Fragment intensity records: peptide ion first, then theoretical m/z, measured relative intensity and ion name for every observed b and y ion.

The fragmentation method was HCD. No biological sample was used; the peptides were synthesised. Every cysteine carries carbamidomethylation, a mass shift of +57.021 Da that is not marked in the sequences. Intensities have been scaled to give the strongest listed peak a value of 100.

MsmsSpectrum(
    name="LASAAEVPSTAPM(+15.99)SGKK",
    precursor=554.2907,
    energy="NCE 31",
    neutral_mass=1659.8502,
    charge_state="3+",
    mz_array=[147.113, 185.128, 272.160, 332.178, 343.198, 367.697, 414.235, 510.263, 543.277, 559.797, 624.319, 642.346, 659.837, 663.349, 695.356, 734.387, 738.872, 774.390, 835.434, 922.466, 1019.519, 1118.587],
    intensity_array=[12, 50, 9, 8, 4, 2, 2, 74, 7, 16, 15, 7, 20, 38, 13, 12, 30, 16, 9, 12, 100, 5],
    ion=["y1", "b2", "b3", "y6(2+)", "b4", "y7(2+)", "b5", "y10(2+)", "b6", "y11(2+)", "y12(2+)", "b7", "y13(2+)", "y6", "y14(2+)", "y7", "y15(2+)", "y16(2+)", "y8", "y9", "y10", "y11"]
)

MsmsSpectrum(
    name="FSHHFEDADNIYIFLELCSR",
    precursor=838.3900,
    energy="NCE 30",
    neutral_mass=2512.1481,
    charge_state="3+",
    mz_array=[175.119, 422.182, 535.266, 543.717, 600.739, 657.281, 664.308, 738.813, 777.392, 924.461, 1037.545, 1313.555],
    intensity_array=[29, 11, 31, 24, 97, 61, 49, 39, 48, 100, 53, 11],
    ion=["y1", "y3", "y4", "b9(2+)", "b10(2+)", "b11(2+)", "y5", "b12(2+)", "y6", "y7", "y8", "b11"]
)

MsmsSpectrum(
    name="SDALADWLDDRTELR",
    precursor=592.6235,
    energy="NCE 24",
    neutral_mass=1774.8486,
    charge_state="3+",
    mz_array=[175.119, 203.066, 274.103, 288.203, 337.701, 387.187, 395.214, 452.728, 458.225, 509.270, 518.293, 573.251, 602.309, 629.789, 659.823, 674.394, 695.341, 751.884, 759.331, 787.402, 789.421, 844.916, 872.415, 987.442, 1102.469],
    intensity_array=[1, 28, 45, 3, 1, 12, 4, 3, 5, 4, 1, 1, 14, 1, 34, 1, 100, 32, 1, 37, 1, 3, 1, 1, 1],
    ion=["y1", "b2", "b3", "y2", "y5(2+)", "b4", "y6(2+)", "y7(2+)", "b5", "y8(2+)", "y4", "b6", "y9(2+)", "b11(2+)", "y10(2+)", "y5", "y11(2+)", "y12(2+)", "b7", "y13(2+)", "y6", "y14(2+)", "b8", "b9", "b10"]
)

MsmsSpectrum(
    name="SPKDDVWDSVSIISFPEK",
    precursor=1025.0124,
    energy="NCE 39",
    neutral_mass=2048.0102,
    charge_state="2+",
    mz_array=[147.113, 185.092, 276.155, 313.187, 373.208, 428.214, 515.727, 520.277, 543.241, 607.309, 642.309, 720.393, 828.389, 833.477, 920.509, 943.416, 1030.448, 1106.609, 1129.516, 1216.548, 1221.636, 1407.715],
    intensity_array=[16, 13, 13, 8, 100, 12, 3, 20, 20, 18, 20, 9, 5, 2, 7, 7, 4, 4, 4, 3, 3, 4],
    ion=["y1", "b2", "y2", "b3", "y3", "b4", "b9(2+)", "y4", "b5", "y5", "b6", "y6", "b7", "y7", "y8", "b8", "b9", "y10", "b10", "b11", "y11", "y12"]
)

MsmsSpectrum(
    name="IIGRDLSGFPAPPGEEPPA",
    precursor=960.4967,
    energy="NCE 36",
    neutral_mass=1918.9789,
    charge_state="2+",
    mz_array=[187.108, 227.175, 284.160, 440.298, 555.325, 564.314, 668.409, 696.320, 755.441, 793.373, 812.462, 959.531, 1056.584, 1127.621, 1224.674, 1378.748, 1507.790, 1636.833, 1693.818],
    intensity_array=[62, 1, 100, 2, 5, 1, 1, 3, 2, 24, 5, 11, 3, 18, 2, 1, 6, 7, 1],
    ion=["y2", "b2", "y3", "b4", "b5", "b11(2+)", "b6", "y7", "b7", "y8", "b8", "b9", "b10", "b11", "b12", "b14", "b15", "b16", "y17"]
)

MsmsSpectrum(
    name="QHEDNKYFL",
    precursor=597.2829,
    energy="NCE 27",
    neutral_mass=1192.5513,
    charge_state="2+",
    mz_array=[132.102, 266.125, 279.170, 376.670, 395.167, 442.234, 458.201, 510.194, 531.736, 533.254, 570.329, 624.237, 684.372, 752.332, 799.398, 915.396, 928.441, 1062.464, 1065.500],
    intensity_array=[13, 20, 100, 1, 9, 8, 7, 5, 37, 37, 8, 12, 14, 12, 18, 13, 41, 3, 2],
    ion=["y1", "b2", "y2", "b6(2+)", "b3", "y3", "b7(2+)", "b4", "b8(2+)", "y8(2+)", "y4", "b5", "y5", "b6", "y6", "b7", "y7", "b8", "y8"]
)

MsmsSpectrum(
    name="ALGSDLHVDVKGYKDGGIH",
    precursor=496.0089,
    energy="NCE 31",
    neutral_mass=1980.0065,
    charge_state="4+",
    mz_array=[156.077, 185.128, 242.150, 269.161, 313.666, 326.182, 383.204, 395.198, 423.709, 475.581, 487.756, 498.231, 513.276, 537.291, 551.618, 552.618, 580.629, 594.804, 599.636, 626.326, 637.330, 644.338, 712.868, 769.410, 789.389, 793.420, 826.923, 828.423, 846.410, 870.439, 898.950, 974.505, 1188.601],
    intensity_array=[45, 15, 2, 1, 2, 1, 7, 2, 8, 11, 6, 8, 13, 23, 6, 1, 9, 7, 100, 5, 9, 15, 17, 2, 2, 1, 2, 1, 10, 1, 2, 1, 1],
    ion=["y1", "b2", "b3", "y2", "y6(2+)", "y3", "y4", "y7(2+)", "y8(2+)", "y13(3+)", "y9(2+)", "y5", "y14(3+)", "y10(2+)", "y15(3+)", "b16(3+)", "y16(3+)", "y11(2+)", "y17(3+)", "y6", "y18(3+)", "y12(2+)", "y13(2+)", "y14(2+)", "y7", "b8", "y15(2+)", "b16(2+)", "y8", "y16(2+)", "y17(2+)", "y9", "y11"]
)

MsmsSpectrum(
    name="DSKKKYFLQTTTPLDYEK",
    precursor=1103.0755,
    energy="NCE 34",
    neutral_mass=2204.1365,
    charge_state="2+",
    mz_array=[147.113, 276.155, 439.219, 459.256, 554.246, 587.351, 750.414, 764.383, 865.430, 897.483, 966.478, 1002.046, 1010.567, 1067.526, 1138.625, 1195.584, 1239.673, 1308.668, 1455.737, 1618.800],
    intensity_array=[18, 17, 34, 18, 27, 15, 18, 100, 16, 16, 13, 11, 18, 24, 10, 11, 12, 20, 18, 13],
    ion=["y1", "y2", "y3", "b4", "y4", "b5", "b6", "y6", "y7", "b7", "y8", "y16(2+)", "b8", "y9", "b9", "y10", "b10", "y11", "y12", "y13"]
)

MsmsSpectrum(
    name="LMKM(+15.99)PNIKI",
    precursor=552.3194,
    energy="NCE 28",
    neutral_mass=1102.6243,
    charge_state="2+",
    mz_array=[132.102, 245.132, 260.197, 373.227, 430.257, 495.777, 584.377, 731.412, 844.442, 859.507, 990.547],
    intensity_array=[19, 25, 44, 17, 46, 100, 61, 35, 34, 64, 26],
    ion=["y1", "b2", "y2", "b3", "y7(2+)", "y8(2+)", "y5", "y6", "b7", "y7", "y8"]
)

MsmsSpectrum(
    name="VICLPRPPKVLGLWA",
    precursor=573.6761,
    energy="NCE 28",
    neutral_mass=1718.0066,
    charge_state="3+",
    mz_array=[213.160, 276.134, 373.190, 389.218, 446.240, 486.274, 531.318, 568.851, 580.852, 617.377, 658.392, 673.919, 722.447, 739.428, 753.934, 810.476, 980.593, 1061.629, 1136.694, 1233.747],
    intensity_array=[25, 17, 17, 1, 1, 2, 1, 1, 1, 20, 1, 13, 1, 2, 100, 17, 3, 3, 1, 5],
    ion=["b2", "y2", "b3", "y3", "y4", "b4", "b9(2+)", "y10(2+)", "b10(2+)", "y11(2+)", "y6", "y12(2+)", "b13(2+)", "b6", "y13(2+)", "y14(2+)", "y9", "b9", "y10", "y11"]
)

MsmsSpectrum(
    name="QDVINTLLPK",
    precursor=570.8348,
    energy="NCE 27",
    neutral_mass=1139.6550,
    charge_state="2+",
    mz_array=[147.113, 244.093, 244.166, 343.161, 357.250, 399.758, 456.245, 470.334, 685.424, 784.420, 798.508, 897.577, 1012.604],
    intensity_array=[14, 23, 100, 26, 25, 6, 3, 13, 70, 3, 40, 23, 13],
    ion=["y1", "b2", "y2", "b3", "y3", "y7(2+)", "b4", "y4", "y6", "b7", "y7", "y8", "y9"]
)